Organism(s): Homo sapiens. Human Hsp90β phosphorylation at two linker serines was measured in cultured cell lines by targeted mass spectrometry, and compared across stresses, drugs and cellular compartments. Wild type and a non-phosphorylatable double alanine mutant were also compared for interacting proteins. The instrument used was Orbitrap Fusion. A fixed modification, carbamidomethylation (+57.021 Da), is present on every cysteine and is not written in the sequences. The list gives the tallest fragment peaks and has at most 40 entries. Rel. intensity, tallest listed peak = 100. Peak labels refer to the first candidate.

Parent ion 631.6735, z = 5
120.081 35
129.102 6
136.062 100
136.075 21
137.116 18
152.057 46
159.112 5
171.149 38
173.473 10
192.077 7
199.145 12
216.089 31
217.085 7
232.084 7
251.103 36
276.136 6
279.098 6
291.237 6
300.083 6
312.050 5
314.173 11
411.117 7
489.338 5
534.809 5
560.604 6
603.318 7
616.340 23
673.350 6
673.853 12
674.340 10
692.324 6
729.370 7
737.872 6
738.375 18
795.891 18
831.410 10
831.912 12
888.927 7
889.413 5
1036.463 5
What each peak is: nothing assigned
Proposed sequence: no reliable match
Neutral mass: 3153.331 Da